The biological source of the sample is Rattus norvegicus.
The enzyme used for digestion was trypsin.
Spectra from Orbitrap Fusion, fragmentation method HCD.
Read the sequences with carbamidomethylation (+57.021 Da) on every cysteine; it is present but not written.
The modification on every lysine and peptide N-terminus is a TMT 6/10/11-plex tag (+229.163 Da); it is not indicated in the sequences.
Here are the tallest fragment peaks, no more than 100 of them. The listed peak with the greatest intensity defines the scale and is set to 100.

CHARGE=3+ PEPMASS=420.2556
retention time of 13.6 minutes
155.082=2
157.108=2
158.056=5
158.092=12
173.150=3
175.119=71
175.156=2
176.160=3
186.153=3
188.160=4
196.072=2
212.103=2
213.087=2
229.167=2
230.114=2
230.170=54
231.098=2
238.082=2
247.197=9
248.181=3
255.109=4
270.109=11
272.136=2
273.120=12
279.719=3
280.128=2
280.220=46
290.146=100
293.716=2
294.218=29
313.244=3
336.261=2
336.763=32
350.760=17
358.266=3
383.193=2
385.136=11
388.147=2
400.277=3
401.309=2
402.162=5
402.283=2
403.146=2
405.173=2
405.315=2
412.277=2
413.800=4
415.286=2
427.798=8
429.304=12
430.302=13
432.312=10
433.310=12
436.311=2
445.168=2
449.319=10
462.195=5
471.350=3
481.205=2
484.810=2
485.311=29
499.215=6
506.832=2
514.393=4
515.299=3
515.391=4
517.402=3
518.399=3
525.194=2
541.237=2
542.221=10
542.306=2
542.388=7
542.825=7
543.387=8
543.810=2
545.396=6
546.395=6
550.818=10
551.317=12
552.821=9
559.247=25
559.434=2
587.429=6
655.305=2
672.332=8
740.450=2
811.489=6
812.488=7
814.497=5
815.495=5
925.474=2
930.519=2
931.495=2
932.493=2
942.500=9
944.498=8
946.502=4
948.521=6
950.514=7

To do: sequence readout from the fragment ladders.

For the precursor at m/z 420.2556 in charge state 3+, the neutral mass is 1257.745 Da.

y ions in order from the C-terminus, measured from water plus a proton (19.018):
y1 175.119: +156.101 = R
y2 290.146: +115.027 = D
y3 405.173: +115.027 = D
y4 462.195: +57.022 = G
y5 559.247: +97.052 = P
y6 672.332: +113.085 = L/I
Mass difference, last y ion to MH+: 586.42 = K(+229.16) with the terminal +229.16

matched_peptide = KLPGDDR; calculated_mass = 1257.745 Da. The mass differences alone cannot distinguish L from I.

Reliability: 99%
What each peak is: 155.082 internal PG | 157.108 y1-H2O | 158.092 y1-NH3 | 175.119 y1 | 230.170 tag ion | 270.109 internal PGD | 272.136 y2-H2O | 273.120 y2-NH3 | 280.128 y5++ | 290.146 y2 | 294.218 b1++ | 350.760 b2++ | 383.193 internal LPGD | 385.136 internal PGDD | 388.147 y3-NH3 | 405.173 y3 | 427.798 b4++ | 445.168 y4-NH3 | 462.195 y4 | 485.311 b5++ | 541.237 y5-H2O | 542.221 y5-NH3 | 542.825 b6++ | 559.247 y5 | 559.434 a1 | 587.429 b1 | 655.305 y6-NH3 | 672.332 y6